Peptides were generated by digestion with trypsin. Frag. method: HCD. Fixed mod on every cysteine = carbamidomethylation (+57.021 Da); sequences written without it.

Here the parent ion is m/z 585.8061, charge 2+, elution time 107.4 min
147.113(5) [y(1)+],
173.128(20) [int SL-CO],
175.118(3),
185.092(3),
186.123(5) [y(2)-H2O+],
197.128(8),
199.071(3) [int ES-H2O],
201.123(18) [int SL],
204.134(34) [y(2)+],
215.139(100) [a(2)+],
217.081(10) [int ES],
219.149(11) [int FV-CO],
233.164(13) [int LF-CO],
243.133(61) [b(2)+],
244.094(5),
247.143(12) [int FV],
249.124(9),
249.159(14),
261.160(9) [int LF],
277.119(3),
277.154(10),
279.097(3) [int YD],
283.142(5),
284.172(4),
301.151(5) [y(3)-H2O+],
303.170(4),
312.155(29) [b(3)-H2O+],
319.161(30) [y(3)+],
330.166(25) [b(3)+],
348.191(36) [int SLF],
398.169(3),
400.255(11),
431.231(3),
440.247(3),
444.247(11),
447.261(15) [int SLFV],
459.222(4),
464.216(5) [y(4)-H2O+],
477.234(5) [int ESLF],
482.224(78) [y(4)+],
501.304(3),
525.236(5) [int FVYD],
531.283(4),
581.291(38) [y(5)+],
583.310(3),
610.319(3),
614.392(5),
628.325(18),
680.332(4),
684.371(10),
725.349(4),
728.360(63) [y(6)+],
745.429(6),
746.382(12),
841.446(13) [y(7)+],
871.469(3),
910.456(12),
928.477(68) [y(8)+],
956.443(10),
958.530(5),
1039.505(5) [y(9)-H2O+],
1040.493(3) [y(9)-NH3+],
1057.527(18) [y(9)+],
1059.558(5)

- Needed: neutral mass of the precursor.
  The expression (m/z − 1.00728) × 2 evaluates to 1169.598 Da.

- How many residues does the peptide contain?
  Number of residues: 10.

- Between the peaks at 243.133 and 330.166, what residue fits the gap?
  A gap of 87.033 fits serine (S), residue mass 87.032.

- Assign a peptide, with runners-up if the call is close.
  1. IESLFVYDGK | 99%